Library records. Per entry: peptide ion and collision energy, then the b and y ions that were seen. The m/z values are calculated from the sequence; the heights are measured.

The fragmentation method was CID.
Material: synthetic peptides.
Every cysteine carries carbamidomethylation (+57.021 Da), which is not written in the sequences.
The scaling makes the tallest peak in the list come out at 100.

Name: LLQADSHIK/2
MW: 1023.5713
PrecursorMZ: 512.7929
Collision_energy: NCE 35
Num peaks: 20
147.113 1 y1
227.175 24 b2
260.197 11 y2
300.161 1 y5²⁺
355.234 14 b3
383.198 1 b7²⁺
397.256 2 y3
399.709 48 y7²⁺
426.271 7 b4
439.740 1 b8²⁺
456.251 24 y8²⁺
484.288 14 y4
541.298 6 b5
599.315 21 y5
628.330 1 b6
670.352 62 y6
765.389 14 b7
798.410 100 y7
878.473 15 b8
911.495 4 y8

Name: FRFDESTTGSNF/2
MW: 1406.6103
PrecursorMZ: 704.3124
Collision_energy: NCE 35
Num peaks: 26
280.129 30 y2
304.177 18 b2
367.161 9 y3
424.183 25 y4
442.201 1 b7²⁺
451.245 6 b3
492.725 5 b8²⁺
521.235 10 b9²⁺
525.230 51 y5
564.751 13 b10²⁺
566.272 37 b4
621.773 61 b11²⁺
626.278 26 y6
630.778 4 y11²⁺
695.315 100 b5
713.310 15 y7
782.347 41 b6
842.353 13 y8
883.394 92 b7
957.380 4 y9
984.442 100 b8
1041.464 39 b9
1104.448 16 y10
1128.496 72 b10
1242.539 12 b11
1260.549 1 y11

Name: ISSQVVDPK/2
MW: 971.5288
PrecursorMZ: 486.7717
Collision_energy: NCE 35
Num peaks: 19
147.113 2 y1
201.123 14 b2
244.166 100 y2
279.168 1 y5²⁺
288.155 1 b3
343.198 1 y6²⁺
359.193 31 y3
386.714 8 y7²⁺
416.214 4 b4
430.230 2 y8²⁺
458.261 22 y4
515.282 13 b5
557.329 16 y5
614.351 23 b6
685.388 6 y6
729.378 95 b7
772.420 49 y7
826.430 1 b8
859.452 17 y8

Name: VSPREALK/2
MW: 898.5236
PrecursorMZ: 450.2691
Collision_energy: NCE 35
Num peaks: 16
147.113 13 y1
187.108 13 b2
230.642 1 y4²⁺
260.197 6 y2
284.160 1 b3
331.234 16 y3
357.219 100 y6²⁺
377.216 2 b7²⁺
400.735 35 y7²⁺
460.277 2 y4
569.304 17 b5
616.378 2 y5
640.341 14 b6
713.430 54 y6
753.425 73 b7
800.462 7 y7

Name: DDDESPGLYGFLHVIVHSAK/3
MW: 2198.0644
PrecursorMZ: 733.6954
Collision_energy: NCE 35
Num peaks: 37
218.150 1 y2
231.061 1 b2
305.182 2 y3
346.088 5 b3
377.235 1 y7²⁺
442.241 1 y4
445.764 1 y8²⁺
475.131 5 b4
502.306 1 y9²⁺
541.309 1 y5
562.163 9 b5
604.351 8 y11²⁺
654.393 2 y6
659.216 2 b6
685.883 5 y12²⁺
716.237 8 b7
742.425 1 y13²⁺
753.462 1 y7
770.935 6 y14²⁺
773.346 1 b14²⁺
819.462 100 y15²⁺
829.321 2 b8
862.978 61 y16²⁺
879.423 1 b16²⁺
890.521 1 y8
927.499 17 y17²⁺
947.952 3 b17²⁺
991.468 1 b18²⁺
1003.605 1 y9
1026.987 3 b19²⁺
1049.406 1 b10
1150.673 1 y10
1196.474 1 b11
1207.695 1 y11
1309.558 1 b12
1370.758 1 y12
1637.916 1 y15

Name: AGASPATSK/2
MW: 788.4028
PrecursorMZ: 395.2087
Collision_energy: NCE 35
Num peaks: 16
129.066 42 b2
147.113 20 y1
200.103 22 b3
234.145 15 y2
252.145 10 y5²⁺
287.135 45 b4
331.179 33 y7²⁺
335.193 15 y3
406.230 7 y4
455.225 11 b6
503.282 100 y5
556.273 17 b7
590.314 71 y6
643.305 12 b8
661.352 58 y7
718.373 17 y8

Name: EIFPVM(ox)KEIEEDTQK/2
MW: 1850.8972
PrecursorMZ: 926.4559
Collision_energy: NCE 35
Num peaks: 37
275.171 1 y2
376.219 20 y3
390.202 3 b3
431.231 2 b7²⁺
487.255 2 b4
491.246 10 y4
496.233 2 y8²⁺
552.294 1 b9²⁺
560.280 2 y9²⁺
586.324 6 b5
620.289 16 y5
633.798 6 y10²⁺
681.336 2 b11²⁺
683.332 5 y11²⁺
731.858 100 y12²⁺
733.359 4 b6
738.850 2 b12²⁺
749.331 15 y6
789.374 3 b13²⁺
805.393 57 y13²⁺
853.403 4 b14²⁺
861.454 12 b7
861.935 12 y14²⁺
862.415 42 y7
990.496 8 b8
991.458 16 y8
1103.581 8 b9
1119.553 14 y9
1232.623 9 b10
1266.588 9 y10
1361.666 4 b11
1365.657 2 y11
1462.709 23 y12
1476.693 8 b12
1577.740 5 b13
1609.778 1 y13
1705.799 2 b14

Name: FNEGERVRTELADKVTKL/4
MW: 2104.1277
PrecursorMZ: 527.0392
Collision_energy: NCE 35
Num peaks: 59
181.126 1 y3²⁺
196.807 1 y5³⁺
235.150 1 y6³⁺
258.829 1 y7³⁺
260.197 3 y2
262.119 2 b2
294.708 6 y5²⁺
330.170 1 b8³⁺
352.221 2 y6²⁺
361.245 4 y3
363.853 1 b9³⁺
367.167 2 b6²⁺
373.220 1 y10³⁺
387.740 1 y7²⁺
391.161 1 b3
406.867 2 b10³⁺
425.254 1 y11³⁺
444.282 6 y8²⁺
444.562 6 b11³⁺
448.183 2 b4
458.277 1 y12³⁺
460.313 12 y4
468.241 2 b12³⁺
494.752 10 b8²⁺
506.583 11 b13³⁺
510.311 12 y13³⁺
545.275 1 b9²⁺
549.281 1 b14³⁺
553.325 1 y14³⁺
559.327 2 y10²⁺
572.332 13 y15³⁺
577.225 3 b5
582.304 8 b15³⁺
588.408 4 y5
609.797 30 b10²⁺
615.346 11 y16³⁺
615.987 9 b16³⁺
637.377 1 y11²⁺
653.360 26 y17³⁺
658.685 100 b17³⁺
666.339 12 b11²⁺
701.857 14 b12²⁺
703.435 4 y6
733.326 5 b6
759.371 46 b13²⁺
774.472 1 y7
823.418 9 b14²⁺
829.483 1 y14²⁺
832.395 1 b7
857.994 1 y15²⁺
872.952 4 b15²⁺
887.556 1 y8
922.515 1 y16²⁺
923.476 2 b16²⁺
979.537 1 y17²⁺
987.524 1 b17²⁺
988.496 1 b8
1117.646 1 y10
1218.586 1 b10

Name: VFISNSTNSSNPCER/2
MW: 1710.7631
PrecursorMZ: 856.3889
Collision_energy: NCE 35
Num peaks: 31
247.144 1 b2
304.162 1 y2
360.228 3 b3
425.180 1 y7²⁺
447.260 3 b4
464.192 2 y3
482.201 1 y8²⁺
561.245 100 y4
561.303 100 b5
633.262 1 y11²⁺
648.335 2 b6
675.288 22 y5
676.778 10 y12²⁺
733.320 23 y13²⁺
749.383 3 b7
762.320 16 y6
806.855 4 y14²⁺
849.352 15 y7
863.426 8 b8
950.458 6 b9
963.395 14 y8
1037.490 5 b10
1064.443 11 y9
1151.475 48 y10
1151.533 48 b11
1248.585 2 b12
1265.517 9 y11
1352.550 16 y12
1408.616 1 b13
1465.634 2 y13
1537.659 4 b14

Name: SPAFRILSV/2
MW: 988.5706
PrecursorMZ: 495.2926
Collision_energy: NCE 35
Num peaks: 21
185.092 9 b2
205.118 47 y2
256.129 10 b3
280.153 1 b5²⁺
294.197 1 y5²⁺
318.202 4 y3
336.695 2 b6²⁺
393.237 22 b7²⁺
403.198 17 b4
403.250 17 y7²⁺
431.286 4 y4
436.753 51 b8²⁺
451.777 34 y8²⁺
559.299 10 b5
587.388 15 y5
672.383 16 b6
734.456 24 y6
785.467 100 b7
805.493 28 y7
872.499 15 b8
902.546 1 y8

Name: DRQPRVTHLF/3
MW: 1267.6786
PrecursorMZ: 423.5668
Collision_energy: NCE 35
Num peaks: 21
166.086 8 y1
249.127 1 b4²⁺
259.142 1 y4²⁺
272.135 1 b2
279.170 9 y2
327.178 2 b5²⁺
400.194 2 b3
416.229 2 y3
427.236 1 b7²⁺
435.253 1 y7²⁺
495.765 100 b8²⁺
499.283 1 y8²⁺
517.277 1 y4
552.307 41 b9²⁺
616.345 1 y5
653.348 1 b5
752.416 1 b6
772.446 1 y6
853.464 1 b7
869.499 1 y7
990.523 1 b8

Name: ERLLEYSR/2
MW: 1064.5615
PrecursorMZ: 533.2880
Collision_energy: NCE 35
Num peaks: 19
175.119 6 y1
256.663 1 b4²⁺
262.151 2 y2
286.151 6 b2
321.184 1 b5²⁺
334.174 1 y5²⁺
399.235 1 b3
402.716 1 b6²⁺
425.214 35 y3
446.232 1 b7²⁺
468.767 100 y7²⁺
512.319 8 b4
554.257 14 y4
641.362 27 b5
667.341 11 y5
780.425 25 y6
804.425 7 b6
891.457 8 b7
936.526 1 y7

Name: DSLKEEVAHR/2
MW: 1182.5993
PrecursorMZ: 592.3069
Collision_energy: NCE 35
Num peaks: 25
175.119 8 y1
203.066 1 b2
287.148 1 b5²⁺
306.167 1 y5²⁺
312.178 7 y2
316.150 1 b3
370.688 1 y6²⁺
383.215 15 y3
401.203 1 b7²⁺
434.735 25 y7²⁺
444.245 3 b4
482.283 19 y4
491.277 16 y8²⁺
505.251 2 b9²⁺
534.793 100 y9²⁺
573.288 12 b5
611.326 29 y5
702.330 6 b6
740.369 75 y6
801.399 4 b7
868.464 17 y7
872.436 3 b8
981.548 2 y8
1009.495 11 b9
1068.580 1 y9

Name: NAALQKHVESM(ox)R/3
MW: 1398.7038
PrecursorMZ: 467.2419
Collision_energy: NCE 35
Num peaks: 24
175.119 1 y1
186.087 10 b2
205.097 1 y3²⁺
257.124 7 b3
319.152 3 y5²⁺
322.154 1 y2
370.208 2 b4
382.214 3 b7²⁺
387.682 5 y6²⁺
409.186 4 y3
431.748 4 b8²⁺
496.270 2 b9²⁺
498.267 1 b5
515.759 8 y8²⁺
538.229 10 y4
572.301 26 y9²⁺
607.819 100 y10²⁺
626.362 2 b6
637.297 6 y5
643.338 6 y11²⁺
763.421 1 b7
774.356 4 y6
902.451 1 y7
991.532 1 b9